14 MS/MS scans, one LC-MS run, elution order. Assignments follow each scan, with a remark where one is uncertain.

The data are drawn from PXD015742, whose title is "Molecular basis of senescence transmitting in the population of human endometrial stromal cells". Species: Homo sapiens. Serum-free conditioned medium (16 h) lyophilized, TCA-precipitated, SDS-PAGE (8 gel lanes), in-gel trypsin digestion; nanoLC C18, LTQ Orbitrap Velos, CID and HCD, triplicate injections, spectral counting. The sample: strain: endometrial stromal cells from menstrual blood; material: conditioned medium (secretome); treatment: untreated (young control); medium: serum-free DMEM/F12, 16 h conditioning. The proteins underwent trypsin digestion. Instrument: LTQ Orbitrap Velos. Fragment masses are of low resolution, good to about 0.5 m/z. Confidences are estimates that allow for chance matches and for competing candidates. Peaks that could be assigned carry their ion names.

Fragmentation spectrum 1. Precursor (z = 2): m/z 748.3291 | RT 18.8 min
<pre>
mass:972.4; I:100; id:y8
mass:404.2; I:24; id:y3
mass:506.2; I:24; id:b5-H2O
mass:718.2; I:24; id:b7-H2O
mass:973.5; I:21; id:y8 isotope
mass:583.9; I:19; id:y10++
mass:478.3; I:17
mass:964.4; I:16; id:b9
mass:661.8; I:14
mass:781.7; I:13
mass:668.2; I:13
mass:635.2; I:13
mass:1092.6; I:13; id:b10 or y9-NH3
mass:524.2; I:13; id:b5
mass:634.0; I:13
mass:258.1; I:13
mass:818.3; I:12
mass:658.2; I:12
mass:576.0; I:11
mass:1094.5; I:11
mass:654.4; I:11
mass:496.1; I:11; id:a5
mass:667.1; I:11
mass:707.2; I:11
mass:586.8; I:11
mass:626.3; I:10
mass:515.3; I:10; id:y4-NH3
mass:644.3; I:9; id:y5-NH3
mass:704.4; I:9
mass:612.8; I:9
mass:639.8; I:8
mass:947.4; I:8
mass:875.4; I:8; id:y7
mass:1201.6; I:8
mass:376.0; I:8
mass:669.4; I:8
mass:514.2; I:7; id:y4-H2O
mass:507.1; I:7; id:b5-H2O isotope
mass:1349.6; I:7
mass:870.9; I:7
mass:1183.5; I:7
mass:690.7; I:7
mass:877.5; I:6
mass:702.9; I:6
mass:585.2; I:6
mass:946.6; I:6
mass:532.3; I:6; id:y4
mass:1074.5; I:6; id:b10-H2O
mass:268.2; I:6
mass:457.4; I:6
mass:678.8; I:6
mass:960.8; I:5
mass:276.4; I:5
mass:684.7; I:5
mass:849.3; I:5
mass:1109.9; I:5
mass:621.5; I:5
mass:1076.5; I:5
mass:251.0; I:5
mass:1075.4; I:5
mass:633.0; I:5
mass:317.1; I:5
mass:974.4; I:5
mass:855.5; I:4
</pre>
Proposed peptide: EAEGHPDVEQPC[Carbamidomethyl]K - near certain, 99%
Molecular formula: C61H94N18O24S | Calculated mass: 1494.6409 Da | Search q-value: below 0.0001 | Source protein: Pappalysin-1 (PAPPA, Q13219) | Measured neutral mass: 1494.644 Da

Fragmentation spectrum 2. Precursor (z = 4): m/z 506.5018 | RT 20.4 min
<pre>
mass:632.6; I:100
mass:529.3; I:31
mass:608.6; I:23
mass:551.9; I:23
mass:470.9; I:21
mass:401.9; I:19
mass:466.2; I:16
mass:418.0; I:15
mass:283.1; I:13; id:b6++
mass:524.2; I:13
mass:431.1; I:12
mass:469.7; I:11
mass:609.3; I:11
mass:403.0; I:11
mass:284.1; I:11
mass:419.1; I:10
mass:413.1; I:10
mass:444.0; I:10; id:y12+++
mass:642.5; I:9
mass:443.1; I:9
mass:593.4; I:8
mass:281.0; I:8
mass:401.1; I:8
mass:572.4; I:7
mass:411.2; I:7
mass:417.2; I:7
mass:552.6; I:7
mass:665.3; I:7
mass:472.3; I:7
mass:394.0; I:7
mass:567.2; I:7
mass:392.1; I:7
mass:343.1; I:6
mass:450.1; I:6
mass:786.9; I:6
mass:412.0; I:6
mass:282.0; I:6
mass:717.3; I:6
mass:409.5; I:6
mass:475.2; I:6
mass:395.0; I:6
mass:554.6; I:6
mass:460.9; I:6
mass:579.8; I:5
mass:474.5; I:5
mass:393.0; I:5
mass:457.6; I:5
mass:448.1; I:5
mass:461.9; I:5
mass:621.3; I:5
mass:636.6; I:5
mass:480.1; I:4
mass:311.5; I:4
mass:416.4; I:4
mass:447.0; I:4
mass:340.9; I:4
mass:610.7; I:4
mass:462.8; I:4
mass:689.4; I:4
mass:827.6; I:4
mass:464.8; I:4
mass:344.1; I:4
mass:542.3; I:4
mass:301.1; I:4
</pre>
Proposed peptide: ADPGHSEISSTRC[Carbamidomethyl]PKAPGR - toss-up, 60%
Measured neutral mass: 2021.978 Da

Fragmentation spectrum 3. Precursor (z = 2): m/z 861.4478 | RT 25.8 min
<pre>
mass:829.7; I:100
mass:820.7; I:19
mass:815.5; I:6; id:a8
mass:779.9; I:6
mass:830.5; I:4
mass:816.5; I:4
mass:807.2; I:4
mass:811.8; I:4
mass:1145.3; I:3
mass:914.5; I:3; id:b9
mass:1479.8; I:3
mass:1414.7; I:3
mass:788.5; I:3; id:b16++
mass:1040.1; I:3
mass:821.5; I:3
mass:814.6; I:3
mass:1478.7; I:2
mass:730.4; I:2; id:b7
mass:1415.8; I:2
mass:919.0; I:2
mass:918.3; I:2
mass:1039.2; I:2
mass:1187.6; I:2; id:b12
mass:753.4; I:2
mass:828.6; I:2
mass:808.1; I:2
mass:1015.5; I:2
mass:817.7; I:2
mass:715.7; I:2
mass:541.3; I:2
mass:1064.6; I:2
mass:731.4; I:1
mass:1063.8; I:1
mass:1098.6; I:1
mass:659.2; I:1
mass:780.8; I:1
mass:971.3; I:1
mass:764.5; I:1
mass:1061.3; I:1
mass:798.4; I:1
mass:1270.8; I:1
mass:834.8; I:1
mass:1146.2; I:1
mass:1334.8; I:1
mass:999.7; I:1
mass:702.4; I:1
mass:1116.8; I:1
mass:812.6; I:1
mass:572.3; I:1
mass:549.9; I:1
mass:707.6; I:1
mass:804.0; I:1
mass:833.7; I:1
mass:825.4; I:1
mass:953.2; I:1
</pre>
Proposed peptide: RSQTVSAIATTAM[Oxidation]GSPK - very likely, 90%
Molecular formula: C70H124N22O26S | Calculated mass: 1720.8778 Da | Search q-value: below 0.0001 | Source protein: Tenascin (TNC, P24821) | Measured neutral mass: 1720.881 Da

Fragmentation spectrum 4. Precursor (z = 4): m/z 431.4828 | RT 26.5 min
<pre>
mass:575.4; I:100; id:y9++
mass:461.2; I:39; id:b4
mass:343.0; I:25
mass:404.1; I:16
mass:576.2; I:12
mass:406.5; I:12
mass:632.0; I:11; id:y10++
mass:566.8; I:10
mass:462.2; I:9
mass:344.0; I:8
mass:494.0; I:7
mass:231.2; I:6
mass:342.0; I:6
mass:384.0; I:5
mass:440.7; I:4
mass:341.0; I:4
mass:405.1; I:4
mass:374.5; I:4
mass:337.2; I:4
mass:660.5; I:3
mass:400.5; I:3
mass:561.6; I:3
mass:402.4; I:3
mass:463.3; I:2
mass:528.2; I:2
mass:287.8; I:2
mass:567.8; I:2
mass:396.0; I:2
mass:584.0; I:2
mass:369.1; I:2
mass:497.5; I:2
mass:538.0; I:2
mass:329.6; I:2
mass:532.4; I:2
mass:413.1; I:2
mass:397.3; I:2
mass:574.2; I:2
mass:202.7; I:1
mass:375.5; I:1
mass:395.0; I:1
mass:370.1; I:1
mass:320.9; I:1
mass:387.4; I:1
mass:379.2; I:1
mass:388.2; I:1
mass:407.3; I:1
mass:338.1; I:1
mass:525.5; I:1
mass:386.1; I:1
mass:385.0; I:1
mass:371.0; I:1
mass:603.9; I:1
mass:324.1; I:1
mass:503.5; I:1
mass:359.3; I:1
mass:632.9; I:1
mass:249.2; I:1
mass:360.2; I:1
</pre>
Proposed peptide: FVTLLLLQDTEM[Oxidation]QR - toss-up, 40%
Measured neutral mass: 1721.902 Da

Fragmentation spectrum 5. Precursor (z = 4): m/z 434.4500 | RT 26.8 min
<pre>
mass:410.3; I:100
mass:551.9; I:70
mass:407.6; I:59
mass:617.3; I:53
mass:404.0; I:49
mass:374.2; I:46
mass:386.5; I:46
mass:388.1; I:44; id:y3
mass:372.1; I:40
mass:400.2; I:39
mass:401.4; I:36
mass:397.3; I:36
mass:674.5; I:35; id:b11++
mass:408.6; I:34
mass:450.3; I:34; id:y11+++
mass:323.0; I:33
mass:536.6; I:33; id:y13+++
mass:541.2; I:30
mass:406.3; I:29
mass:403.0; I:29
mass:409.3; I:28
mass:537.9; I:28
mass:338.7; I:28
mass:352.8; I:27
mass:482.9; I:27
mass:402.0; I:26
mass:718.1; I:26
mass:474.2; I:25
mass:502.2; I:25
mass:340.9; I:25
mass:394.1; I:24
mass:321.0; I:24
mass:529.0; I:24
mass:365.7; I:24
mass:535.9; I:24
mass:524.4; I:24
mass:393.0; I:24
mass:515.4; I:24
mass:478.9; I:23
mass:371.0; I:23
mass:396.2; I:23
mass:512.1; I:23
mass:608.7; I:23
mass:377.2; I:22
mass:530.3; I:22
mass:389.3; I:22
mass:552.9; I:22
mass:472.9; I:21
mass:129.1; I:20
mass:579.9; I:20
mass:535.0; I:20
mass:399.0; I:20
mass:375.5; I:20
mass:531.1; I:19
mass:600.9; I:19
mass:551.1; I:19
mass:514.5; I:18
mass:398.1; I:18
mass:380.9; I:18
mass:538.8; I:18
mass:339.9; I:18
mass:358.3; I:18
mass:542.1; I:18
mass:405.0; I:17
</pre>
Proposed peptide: QEEEMQAKEDELQK - long shot, 35%
Measured neutral mass: 1733.771 Da

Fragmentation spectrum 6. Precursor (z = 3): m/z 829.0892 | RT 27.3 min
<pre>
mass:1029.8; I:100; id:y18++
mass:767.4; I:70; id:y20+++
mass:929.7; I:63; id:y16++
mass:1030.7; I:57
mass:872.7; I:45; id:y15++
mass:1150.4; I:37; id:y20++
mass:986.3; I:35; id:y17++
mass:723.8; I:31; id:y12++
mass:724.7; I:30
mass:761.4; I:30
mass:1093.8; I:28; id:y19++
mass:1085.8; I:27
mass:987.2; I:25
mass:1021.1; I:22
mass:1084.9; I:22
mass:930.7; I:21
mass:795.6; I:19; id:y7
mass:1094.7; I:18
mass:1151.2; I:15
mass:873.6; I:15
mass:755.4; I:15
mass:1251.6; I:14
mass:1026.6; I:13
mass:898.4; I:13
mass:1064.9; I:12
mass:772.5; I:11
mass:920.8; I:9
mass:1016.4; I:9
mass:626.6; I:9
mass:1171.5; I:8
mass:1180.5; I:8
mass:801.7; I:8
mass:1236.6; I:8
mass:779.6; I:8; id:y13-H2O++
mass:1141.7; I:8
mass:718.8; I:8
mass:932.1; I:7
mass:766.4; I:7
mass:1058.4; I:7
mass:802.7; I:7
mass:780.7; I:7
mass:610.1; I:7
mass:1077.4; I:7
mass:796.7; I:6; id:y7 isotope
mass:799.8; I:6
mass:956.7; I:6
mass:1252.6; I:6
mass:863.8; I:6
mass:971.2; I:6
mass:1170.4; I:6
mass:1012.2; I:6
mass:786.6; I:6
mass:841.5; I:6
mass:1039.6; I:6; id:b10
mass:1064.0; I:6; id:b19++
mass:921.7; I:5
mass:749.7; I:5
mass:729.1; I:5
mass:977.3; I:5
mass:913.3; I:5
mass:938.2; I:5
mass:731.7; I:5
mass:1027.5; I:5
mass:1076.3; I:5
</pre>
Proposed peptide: SVLQSINPAEPHKEC[Carbamidomethyl]PNPKPDK - near certain, 99%
Molecular formula: C107H173N31O35S | Calculated mass: 2484.2431 Da | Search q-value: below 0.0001 | Source protein: Semaphorin-7A (SEMA7A, O75326) | Measured neutral mass: 2484.246 Da

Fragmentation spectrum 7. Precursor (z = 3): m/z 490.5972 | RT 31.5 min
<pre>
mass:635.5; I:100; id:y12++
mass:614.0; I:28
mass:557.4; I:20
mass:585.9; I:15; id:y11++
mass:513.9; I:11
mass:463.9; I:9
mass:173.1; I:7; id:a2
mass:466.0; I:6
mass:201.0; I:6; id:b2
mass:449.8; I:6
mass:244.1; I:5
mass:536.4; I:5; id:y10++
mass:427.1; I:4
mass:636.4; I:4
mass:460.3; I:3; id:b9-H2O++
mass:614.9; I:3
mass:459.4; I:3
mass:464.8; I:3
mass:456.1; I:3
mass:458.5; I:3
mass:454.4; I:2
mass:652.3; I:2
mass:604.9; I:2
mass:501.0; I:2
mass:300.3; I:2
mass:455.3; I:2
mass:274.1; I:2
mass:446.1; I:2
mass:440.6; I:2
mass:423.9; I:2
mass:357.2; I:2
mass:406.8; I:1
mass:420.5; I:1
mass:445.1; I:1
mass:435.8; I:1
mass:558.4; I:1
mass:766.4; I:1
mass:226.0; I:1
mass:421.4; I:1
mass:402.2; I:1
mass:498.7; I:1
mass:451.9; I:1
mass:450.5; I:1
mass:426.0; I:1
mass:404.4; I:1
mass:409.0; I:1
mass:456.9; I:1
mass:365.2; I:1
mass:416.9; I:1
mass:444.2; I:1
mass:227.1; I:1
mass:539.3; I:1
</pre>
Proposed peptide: TVVVAAHC[Carbamidomethyl]VTDLGK - very likely, 90%
Molecular formula: C63H108N18O20S | Calculated mass: 1468.7708 Da | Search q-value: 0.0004 | Source protein: Inactive serine protease PAMR1 (PAMR1, Q6UXH9) | Measured neutral mass: 1468.770 Da

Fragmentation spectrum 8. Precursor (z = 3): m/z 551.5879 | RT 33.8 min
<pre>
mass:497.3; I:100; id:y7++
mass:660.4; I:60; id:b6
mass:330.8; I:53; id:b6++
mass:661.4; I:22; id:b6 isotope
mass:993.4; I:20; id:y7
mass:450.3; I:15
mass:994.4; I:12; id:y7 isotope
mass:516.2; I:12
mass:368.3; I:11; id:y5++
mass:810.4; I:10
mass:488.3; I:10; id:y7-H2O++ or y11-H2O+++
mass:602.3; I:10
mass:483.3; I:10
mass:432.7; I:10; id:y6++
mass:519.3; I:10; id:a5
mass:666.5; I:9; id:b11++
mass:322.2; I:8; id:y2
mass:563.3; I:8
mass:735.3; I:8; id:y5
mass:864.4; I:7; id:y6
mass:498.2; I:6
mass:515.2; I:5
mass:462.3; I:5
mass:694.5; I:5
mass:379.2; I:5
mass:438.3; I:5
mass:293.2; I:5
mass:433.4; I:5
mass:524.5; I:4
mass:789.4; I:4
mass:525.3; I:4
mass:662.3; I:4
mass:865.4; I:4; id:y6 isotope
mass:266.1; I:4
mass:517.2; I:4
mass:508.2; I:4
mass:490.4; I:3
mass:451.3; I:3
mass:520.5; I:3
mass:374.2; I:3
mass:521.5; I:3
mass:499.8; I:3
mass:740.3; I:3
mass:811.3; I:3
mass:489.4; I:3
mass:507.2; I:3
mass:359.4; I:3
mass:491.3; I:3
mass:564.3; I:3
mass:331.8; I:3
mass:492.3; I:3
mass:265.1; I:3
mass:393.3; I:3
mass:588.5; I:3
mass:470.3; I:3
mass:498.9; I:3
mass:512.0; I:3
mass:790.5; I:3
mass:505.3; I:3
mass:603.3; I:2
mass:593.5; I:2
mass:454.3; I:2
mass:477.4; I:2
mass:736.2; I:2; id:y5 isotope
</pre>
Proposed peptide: GDLTC[Carbamidomethyl]LEERC[Carbamidomethyl]PFR - toss-up, 60%
Measured neutral mass: 1651.742 Da

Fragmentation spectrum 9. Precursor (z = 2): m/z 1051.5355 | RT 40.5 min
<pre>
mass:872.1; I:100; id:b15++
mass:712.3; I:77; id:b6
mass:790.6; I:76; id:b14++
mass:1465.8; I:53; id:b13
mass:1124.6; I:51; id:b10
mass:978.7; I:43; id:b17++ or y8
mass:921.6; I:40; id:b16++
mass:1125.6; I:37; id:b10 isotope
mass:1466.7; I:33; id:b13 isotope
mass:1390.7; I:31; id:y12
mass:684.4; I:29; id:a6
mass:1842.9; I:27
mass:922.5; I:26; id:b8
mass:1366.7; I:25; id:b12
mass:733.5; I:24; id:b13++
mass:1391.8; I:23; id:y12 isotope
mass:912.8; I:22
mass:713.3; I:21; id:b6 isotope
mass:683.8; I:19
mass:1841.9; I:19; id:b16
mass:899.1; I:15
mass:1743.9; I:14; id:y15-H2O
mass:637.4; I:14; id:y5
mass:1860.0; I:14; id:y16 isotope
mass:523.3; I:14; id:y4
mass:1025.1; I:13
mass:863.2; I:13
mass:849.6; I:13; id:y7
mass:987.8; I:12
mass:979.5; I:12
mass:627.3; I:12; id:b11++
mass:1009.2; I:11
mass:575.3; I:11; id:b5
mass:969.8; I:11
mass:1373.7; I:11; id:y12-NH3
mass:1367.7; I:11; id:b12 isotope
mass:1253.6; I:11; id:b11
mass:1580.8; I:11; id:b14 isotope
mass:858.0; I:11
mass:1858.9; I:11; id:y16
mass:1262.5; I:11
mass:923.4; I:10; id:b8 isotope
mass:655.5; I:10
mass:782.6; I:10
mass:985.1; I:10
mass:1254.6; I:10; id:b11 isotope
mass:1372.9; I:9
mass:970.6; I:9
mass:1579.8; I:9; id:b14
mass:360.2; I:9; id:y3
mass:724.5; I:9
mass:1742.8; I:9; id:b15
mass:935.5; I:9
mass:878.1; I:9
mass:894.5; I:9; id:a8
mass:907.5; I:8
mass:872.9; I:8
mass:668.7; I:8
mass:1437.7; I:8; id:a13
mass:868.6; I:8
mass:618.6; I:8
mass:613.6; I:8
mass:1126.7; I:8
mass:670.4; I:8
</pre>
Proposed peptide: SRPSFHPLSDELVNYVNK - near certain, 99%
Molecular formula: C94H144N26O29 | Calculated mass: 2101.0593 Da | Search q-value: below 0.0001 | Source protein: Cathepsin B (CTSB, P07858) | Measured neutral mass: 2101.056 Da

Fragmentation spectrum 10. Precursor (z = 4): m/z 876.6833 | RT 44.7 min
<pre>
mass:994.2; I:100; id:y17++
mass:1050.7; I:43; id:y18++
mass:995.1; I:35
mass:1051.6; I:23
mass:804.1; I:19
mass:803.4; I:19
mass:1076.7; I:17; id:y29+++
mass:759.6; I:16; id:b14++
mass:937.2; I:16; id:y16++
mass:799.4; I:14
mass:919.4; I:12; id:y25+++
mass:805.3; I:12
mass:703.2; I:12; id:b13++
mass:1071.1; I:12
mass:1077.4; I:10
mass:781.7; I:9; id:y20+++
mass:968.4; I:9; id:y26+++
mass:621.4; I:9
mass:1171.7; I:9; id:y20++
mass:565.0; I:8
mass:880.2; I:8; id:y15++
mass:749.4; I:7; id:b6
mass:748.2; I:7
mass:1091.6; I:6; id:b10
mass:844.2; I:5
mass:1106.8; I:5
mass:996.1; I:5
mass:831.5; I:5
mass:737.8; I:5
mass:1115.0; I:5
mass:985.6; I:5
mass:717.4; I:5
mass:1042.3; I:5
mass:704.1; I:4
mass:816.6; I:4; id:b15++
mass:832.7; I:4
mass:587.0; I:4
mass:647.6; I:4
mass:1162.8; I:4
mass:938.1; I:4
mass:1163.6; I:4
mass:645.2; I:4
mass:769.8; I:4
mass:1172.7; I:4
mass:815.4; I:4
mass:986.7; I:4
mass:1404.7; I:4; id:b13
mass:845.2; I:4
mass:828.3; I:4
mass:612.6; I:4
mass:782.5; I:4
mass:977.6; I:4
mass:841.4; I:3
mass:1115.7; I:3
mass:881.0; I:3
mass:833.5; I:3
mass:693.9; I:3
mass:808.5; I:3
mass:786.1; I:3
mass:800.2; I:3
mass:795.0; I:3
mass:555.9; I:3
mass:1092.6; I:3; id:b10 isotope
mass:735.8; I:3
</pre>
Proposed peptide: YLPEVM[Oxidation]GDGLANQINNPEVEVDITKPDM[Oxidation]TIR - very likely, 90%
Molecular formula: C150H243N39O53S2 | Calculated mass: 3502.6960 Da | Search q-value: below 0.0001 | Source protein: Glypican-1 (GPC1, P35052) | Measured neutral mass: 3502.704 Da

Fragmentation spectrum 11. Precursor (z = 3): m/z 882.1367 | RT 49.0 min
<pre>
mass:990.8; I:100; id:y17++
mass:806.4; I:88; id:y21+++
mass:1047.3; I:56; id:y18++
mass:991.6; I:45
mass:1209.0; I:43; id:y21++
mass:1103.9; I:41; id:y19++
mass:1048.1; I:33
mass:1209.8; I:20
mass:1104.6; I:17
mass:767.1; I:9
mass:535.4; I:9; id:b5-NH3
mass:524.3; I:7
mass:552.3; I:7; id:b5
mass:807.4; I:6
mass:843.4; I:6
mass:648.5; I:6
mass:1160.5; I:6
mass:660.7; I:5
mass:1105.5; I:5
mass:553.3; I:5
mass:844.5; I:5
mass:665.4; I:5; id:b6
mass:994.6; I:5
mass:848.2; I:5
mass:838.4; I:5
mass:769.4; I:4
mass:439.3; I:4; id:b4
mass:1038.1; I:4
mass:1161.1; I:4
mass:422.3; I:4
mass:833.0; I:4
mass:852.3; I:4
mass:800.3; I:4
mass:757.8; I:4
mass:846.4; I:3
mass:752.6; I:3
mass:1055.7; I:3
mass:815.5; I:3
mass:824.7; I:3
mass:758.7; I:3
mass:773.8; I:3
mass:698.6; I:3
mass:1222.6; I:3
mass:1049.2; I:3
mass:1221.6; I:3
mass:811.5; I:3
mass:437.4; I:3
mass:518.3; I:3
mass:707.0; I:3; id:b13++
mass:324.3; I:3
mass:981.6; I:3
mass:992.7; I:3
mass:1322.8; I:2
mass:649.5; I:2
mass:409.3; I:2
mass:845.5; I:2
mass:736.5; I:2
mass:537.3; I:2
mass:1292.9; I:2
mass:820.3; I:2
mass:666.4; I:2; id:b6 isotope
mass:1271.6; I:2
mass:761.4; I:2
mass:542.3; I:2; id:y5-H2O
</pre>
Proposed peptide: NNPLIIPVVHDLSQPFYHSQAVR - very likely, 90%
Molecular formula: C121H186N34O33 | Calculated mass: 2643.3922 Da | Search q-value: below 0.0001 | Source protein: Pappalysin-1 (PAPPA, Q13219) | Measured neutral mass: 2643.388 Da

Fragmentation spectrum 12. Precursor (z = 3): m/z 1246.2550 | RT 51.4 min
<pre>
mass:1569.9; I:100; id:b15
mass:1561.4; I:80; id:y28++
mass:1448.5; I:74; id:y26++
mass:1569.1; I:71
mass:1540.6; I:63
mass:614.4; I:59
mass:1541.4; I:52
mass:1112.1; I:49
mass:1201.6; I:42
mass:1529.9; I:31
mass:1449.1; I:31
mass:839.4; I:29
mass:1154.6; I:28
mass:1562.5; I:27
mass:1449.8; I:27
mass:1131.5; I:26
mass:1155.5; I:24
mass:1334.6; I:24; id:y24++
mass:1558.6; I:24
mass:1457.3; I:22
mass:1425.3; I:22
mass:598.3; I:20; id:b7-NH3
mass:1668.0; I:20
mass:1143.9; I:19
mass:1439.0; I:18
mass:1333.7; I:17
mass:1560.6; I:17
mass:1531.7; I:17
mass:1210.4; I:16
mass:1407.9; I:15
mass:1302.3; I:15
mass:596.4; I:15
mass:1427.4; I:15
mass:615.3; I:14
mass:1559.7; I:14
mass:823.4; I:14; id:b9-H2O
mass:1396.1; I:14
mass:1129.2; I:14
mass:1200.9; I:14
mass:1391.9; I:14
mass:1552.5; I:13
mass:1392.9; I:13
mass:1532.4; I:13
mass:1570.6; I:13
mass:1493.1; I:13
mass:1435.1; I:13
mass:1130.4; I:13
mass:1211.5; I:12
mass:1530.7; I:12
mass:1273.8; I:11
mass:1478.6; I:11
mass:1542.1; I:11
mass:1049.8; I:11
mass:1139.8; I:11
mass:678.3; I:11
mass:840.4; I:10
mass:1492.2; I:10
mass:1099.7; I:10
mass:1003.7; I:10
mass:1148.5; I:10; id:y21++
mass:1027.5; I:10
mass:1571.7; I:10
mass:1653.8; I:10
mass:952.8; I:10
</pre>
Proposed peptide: NAGVEGSLIVEKIMQSSSEVGYDAM[Oxidation]AGDFVNM[Oxidation]VEK - toss-up, 45% or NAGVEGSLIVEKIM[Oxidation]QSSSEVGYDAM[Oxidation]AGDFVNMVEK - long shot, 10%
Too few site-determining ions to place the modification firmly.
Measured neutral mass: 3735.743 Da

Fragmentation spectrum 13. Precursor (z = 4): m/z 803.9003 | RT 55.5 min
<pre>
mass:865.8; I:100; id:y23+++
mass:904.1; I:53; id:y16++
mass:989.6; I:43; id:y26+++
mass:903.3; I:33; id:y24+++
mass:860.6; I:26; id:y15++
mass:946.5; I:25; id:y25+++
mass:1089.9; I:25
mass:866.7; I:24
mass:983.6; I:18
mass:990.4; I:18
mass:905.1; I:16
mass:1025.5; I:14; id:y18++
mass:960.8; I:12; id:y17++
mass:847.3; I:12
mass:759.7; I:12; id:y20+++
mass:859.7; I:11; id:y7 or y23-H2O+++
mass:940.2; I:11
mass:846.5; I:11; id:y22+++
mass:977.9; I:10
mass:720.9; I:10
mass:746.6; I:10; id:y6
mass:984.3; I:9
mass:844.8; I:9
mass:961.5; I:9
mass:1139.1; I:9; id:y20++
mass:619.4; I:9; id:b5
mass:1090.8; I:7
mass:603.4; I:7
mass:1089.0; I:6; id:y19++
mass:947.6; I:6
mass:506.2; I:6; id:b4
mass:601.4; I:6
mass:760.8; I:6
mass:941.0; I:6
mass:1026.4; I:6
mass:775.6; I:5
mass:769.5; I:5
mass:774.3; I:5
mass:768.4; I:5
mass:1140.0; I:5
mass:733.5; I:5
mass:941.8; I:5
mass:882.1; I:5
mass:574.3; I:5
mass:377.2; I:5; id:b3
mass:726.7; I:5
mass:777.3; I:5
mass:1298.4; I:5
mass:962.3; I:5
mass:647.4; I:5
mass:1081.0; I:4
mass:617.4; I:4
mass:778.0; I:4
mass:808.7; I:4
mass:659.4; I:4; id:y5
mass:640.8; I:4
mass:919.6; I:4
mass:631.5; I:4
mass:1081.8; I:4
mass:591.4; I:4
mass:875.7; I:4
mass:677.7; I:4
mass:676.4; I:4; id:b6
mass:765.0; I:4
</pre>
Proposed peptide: SC[Carbamidomethyl]EELGNM[Oxidation]VQELSGLHVLVNQLSENLKR - very likely, 90%
Molecular formula: C134H226N40O47S2 | Calculated mass: 3211.5965 Da | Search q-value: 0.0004 | Source protein: Thrombospondin-2 (THBS2, P35442) | Measured neutral mass: 3211.572 Da

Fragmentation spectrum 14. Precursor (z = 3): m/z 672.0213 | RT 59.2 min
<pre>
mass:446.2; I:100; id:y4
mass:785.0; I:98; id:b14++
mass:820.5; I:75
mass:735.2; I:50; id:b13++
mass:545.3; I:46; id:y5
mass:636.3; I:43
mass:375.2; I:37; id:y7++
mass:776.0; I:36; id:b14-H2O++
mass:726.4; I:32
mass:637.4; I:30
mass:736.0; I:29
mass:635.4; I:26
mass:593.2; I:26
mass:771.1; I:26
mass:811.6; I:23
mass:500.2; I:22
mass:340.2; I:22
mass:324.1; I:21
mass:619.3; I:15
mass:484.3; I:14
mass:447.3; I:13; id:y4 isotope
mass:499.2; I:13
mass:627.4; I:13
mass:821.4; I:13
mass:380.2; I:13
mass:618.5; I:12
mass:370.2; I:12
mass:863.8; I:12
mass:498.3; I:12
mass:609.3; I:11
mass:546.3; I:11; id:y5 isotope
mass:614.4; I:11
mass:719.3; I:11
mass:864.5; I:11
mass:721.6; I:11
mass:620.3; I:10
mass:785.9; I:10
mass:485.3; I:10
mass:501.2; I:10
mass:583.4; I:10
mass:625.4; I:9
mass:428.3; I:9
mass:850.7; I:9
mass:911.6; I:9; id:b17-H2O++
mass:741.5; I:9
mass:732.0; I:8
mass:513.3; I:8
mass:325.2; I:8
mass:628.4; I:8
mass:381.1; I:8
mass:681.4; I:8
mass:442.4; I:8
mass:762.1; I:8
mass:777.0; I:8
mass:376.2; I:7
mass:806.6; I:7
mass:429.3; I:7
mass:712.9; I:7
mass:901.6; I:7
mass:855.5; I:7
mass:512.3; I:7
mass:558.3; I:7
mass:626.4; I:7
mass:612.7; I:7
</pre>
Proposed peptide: IFMGLIPYDQSGFVSAIR - very likely, 90%
Molecular formula: C94H144N22O25S | Calculated mass: 2013.0394 Da | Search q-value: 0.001 | Source protein: Prostate tumor-overexpressed gene 1 protein (PTOV1, Q86YD1) | Measured neutral mass: 2013.042 Da